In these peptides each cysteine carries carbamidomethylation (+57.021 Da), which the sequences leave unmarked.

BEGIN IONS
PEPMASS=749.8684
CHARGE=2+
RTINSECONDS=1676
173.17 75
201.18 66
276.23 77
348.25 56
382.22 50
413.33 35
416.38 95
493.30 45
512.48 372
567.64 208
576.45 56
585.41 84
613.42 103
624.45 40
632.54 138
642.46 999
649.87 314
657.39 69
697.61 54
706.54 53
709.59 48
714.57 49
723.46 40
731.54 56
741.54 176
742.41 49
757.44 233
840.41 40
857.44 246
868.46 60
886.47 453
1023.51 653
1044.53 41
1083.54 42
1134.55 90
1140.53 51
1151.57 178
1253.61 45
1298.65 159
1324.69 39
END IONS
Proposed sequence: SIFQHEDPEGIAR
Confidence: 99%
Other contenders: none close
Formula: C65H99N19O22
Monoisotopic mass: 1497.7212 Da
Precursor mass error: +0.7 ppm
Intensity explained: 81%
Bonds covered: 11 of 12
Residues the ladder does not order: P8-E9
Peaks accounted for: 416.38 (y4), 642.46 (y6), 757.44 (y7), 886.47 (y8), 1023.51 (y9), 512.48 (y9++), 1151.57 (y10), 576.45 (y10++), 1298.65 (y11), 649.87 (y11++), 706.54 (y12++), 201.18 (b2), 348.25 (b3), 613.42 (b5), 742.41 (b6), 857.44 (b7), 1083.54 (b9), 1140.53 (b10), 1253.61 (b11), 1324.69 (b12), 624.45 (y6-H2O), 868.46 (y8-H2O), 1134.55 (y10-NH3), 840.41 (b7-NH3), 173.17 (a2), 585.41 (a5)

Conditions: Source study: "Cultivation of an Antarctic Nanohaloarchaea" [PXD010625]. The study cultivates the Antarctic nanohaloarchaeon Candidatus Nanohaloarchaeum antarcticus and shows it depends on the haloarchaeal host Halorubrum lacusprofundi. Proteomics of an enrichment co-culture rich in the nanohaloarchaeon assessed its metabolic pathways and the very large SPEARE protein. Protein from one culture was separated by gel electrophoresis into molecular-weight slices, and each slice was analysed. Recorded for this sample: run type: fraction series; organism: Candidatus Nanohaloarchaeum antarcticus with Halorubrum lacusprofundi (enrichment co-culture); material: cells (whole cell protein extract); extract: SDS-PAGE gel slice, in-gel trypsin digest; fraction: gel slice below 52 kDa. Protease: trypsin. Instrument = Orbitrap Fusion Lumos. Low-resolution MS/MS; allow 0.5 m/z on fragment masses.